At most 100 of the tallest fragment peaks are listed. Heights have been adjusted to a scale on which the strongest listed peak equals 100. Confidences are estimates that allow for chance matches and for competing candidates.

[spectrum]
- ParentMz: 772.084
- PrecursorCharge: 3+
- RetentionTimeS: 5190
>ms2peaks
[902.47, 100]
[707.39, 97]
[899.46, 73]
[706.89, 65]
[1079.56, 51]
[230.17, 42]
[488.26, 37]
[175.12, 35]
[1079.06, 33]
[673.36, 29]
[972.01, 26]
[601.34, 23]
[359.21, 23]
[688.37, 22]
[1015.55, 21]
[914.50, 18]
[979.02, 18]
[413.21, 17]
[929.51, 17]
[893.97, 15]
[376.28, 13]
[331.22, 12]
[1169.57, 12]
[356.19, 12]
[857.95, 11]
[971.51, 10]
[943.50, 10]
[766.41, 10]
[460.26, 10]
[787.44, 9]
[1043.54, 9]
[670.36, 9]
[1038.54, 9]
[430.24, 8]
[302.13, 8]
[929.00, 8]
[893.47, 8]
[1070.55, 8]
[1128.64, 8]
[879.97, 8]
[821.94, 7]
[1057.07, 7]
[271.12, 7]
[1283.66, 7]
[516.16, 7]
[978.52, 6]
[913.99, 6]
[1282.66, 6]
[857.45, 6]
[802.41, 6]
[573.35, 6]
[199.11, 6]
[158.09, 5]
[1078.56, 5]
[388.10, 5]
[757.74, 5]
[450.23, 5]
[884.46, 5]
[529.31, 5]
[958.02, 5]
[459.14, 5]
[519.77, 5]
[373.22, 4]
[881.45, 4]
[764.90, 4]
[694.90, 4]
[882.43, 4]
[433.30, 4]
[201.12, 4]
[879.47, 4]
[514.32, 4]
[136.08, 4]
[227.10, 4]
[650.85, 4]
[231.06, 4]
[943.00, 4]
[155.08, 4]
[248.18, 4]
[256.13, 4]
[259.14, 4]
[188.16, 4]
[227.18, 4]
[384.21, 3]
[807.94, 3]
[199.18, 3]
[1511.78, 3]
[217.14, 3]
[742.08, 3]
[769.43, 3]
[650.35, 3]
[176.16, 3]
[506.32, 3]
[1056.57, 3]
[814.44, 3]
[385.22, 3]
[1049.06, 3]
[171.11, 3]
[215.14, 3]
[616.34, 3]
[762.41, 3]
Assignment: [TMT6plex]-EEISVDILMRPEGSVGPTR (secure)
Mods: a TMT 6/10/11-plex tag on the N-terminus | Formula: C96[13C]4H169N26[15N]O33S | Intensity explained: 72% | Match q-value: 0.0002 | Organism: Drosophila melanogaster
Marked peaks:
155.08: int(GP)
158.09: y1-NH3+
171.11: int(PT-CO)
175.12: y1+
199.11: int(PT)
199.18: int(IL-CO)
201.12: int(IS)
227.10: int(PE)
227.18: int(IL)
230.17: cleaved tag
256.13: int(GPT)
259.14: y2-NH3+
302.13: int(SVD)
331.22: a1+
356.19: y3-NH3+
359.21: b1+
373.22: y3+
413.21: y4-NH3+
430.24: y4+
450.23: y9++
460.26: a2+
488.26: b2+
514.32: int(ILMR)
519.77: y10-NH3++
529.31: y5+
573.35: a3+
601.34: b3+
616.34: y6+
650.35: y12++
650.85: y12++ iso1
670.36: b4-H2O+
673.36: y7+
688.37: b4+
706.89: y13++
707.39: y13++ iso1
766.41: precursor-NH3+++
769.43: b5-H2O+
787.44: b5+
802.41: y8+
857.45: y16++
857.95: y16++ iso1
881.45: y9-H2O+
882.43: y9-NH3+
884.46: b6-H2O+
893.47: b14++
893.97: b14++ iso1
899.46: y9+
902.47: b6+
913.99: y17++
943.00: b15++
971.51: b16++
978.52: y18++
1015.55: b7+
1038.54: y10-NH3+
1128.64: b8+
1169.57: y11-NH3+
1282.66: y12-NH3+
1283.66: y12-NH3+ iso1

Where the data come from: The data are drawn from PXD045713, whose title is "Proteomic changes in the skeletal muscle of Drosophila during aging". The origin of the sample is Drosophila melanogaster. The sample: run type: fraction series; strain: w1118; material: thorax (skeletal muscle), male; mixed conditions: age 1 week and 8 weeks; fraction: 12. Digest: trypsin. Fragmentation was carried out by HCD, with Orbitrap Fusion as the instrument.